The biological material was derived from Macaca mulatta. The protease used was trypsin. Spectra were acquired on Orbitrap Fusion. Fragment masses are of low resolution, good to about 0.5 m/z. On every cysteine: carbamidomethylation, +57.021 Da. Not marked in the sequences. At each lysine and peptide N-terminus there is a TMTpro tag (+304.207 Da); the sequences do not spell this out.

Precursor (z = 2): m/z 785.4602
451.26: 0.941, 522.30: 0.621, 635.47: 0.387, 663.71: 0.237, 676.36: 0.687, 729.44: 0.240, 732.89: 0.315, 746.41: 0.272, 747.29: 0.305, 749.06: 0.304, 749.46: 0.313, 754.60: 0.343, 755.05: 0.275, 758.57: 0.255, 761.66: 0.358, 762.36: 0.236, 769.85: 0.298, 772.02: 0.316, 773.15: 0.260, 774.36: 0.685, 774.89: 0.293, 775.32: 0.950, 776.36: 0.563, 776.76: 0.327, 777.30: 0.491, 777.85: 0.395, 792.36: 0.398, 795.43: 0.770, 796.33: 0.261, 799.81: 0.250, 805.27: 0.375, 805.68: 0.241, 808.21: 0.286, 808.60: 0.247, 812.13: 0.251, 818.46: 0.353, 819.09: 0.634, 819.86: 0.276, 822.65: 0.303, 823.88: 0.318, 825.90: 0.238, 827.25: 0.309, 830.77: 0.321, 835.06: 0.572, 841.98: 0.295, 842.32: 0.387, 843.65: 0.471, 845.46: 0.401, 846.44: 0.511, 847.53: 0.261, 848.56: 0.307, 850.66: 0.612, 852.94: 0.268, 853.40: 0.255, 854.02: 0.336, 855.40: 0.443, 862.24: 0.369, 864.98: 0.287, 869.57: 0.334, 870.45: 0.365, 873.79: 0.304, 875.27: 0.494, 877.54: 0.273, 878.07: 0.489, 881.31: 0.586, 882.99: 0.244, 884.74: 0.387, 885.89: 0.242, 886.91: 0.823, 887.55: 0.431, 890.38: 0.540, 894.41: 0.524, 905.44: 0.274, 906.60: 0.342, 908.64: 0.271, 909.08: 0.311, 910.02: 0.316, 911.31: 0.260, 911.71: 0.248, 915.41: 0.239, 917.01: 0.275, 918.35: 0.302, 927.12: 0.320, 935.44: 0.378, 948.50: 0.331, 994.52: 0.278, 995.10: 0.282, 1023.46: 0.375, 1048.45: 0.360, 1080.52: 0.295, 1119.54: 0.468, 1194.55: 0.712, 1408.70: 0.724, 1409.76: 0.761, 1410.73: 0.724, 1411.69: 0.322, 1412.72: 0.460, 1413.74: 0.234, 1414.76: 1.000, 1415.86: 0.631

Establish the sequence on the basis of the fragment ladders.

The 2+ precursor ion, m/z 785.4602, has neutral mass 1568.906 Da.

For the y series, read from the C-terminus and start from water plus a proton (19.018):
y1 451.26: +432.24 = K(+304.21)
y2 522.30: +71.04 = A
y3 635.47: +113.17 = L/I
y4 795.43: +159.96 = C(+57.02)
y5 894.41: +98.98 = V
y6 1080.52: +186.11 = W
y7 1194.55: +114.03 = N
End of the y ladder to MH+: 375.36 = A with the terminal +304.21

b ladder as read from the N-terminus, with a proton (1.007) as the base:
b? 676.36: +675.35 = unidentified residues
b? 775.32: +98.96 = V
b? 935.44: +160.12 = C(+57.02)
b? 1048.45: +113.01 = L/I
b? 1119.54: +71.09 = A
From the last b ion up to MH+ less water: 432.36 = K(+304.21)

With a calculated mass of 1568.899 Da, ANWVCLAK is the matched peptide. The steps do not tell L from I, so the letters chosen there are not shown by the ladders.

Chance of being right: 0.99
Fragment ions: 775.32 is b4, 451.26 is y1, 795.43 is y4, 1194.55 is y7, 676.36 is b3, 522.30 is y2, 894.41 is y5, 1119.54 is b7, 635.47 is y3, 935.44 is b5, 1048.45 is b6, 776.76 is prec-H2O++, 1080.52 is y6, 796.33 is y4 13C